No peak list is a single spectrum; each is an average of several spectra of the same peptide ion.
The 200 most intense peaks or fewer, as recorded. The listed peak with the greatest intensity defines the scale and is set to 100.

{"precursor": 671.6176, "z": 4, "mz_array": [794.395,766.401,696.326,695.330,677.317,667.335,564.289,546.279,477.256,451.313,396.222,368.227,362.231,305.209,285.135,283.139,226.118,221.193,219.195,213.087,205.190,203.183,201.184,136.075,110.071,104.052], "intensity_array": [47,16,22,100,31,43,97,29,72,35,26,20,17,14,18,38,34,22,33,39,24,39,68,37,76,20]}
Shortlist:
* (itraq8)-GDSMVFPQGLLHFQLNSGK(itraq8)	90%
Molecular formula: C107[13C]14H191N31[15N]2O33S; Protein match: Germin-like protein subfamily 3 member 3 (GER3, P94072); Location: 138-156; Taxon: Arabidopsis thaliana; Stretches of unproven order: F6-G18
Peak identities:
ion	m/z
y1	451.313
b1	362.231
b2	477.256
b3	564.289
b4	695.330
b5	794.395
b3-H2O	546.279
b4-H2O	677.317
a4	667.335
a5	766.401
int PQ	226.118
int PQG	283.139
int HF	285.135
int PQGL	396.222
M immonium	104.052
H immonium	110.071
tag ion	305.209
b4 13C	696.326

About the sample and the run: The sample analysed here came from Arabidopsis thaliana. Dissociation method: HCD.